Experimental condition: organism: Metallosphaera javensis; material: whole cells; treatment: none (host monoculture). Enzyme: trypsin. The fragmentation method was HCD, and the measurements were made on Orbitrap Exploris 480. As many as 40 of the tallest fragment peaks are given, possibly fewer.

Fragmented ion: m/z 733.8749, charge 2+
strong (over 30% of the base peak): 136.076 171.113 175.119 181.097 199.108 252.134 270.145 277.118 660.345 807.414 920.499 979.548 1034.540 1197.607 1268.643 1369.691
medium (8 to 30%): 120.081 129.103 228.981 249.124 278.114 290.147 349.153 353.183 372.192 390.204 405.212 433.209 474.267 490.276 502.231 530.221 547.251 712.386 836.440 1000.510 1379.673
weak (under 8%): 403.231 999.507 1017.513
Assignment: PTAYNLFWAIDR
Confidence in the match: very high
Modifications: none | Cleavages seen: 9 of 11 | Measured neutral mass: 1465.735 Da | Order not shown by the fragments: L6-W8
Interpreted peaks: 175.119: y1; 290.147: y2; 403.231: y3; 474.267: y4; 920.499: y7; 1034.540: y8; 1197.607: y9; 1268.643: y10; 1369.691: y11; 199.108: b2; 270.145: b3; 433.209: b4; 547.251: b5; 1017.513: y8-NH3; 181.097: b2-H2O; 252.134: b3-H2O; 530.221: b5-NH3; 171.113: a2; 405.212: a4; 278.114: int. YN; 349.153: int. AYN; 120.081: imm(F); 136.076: imm(Y)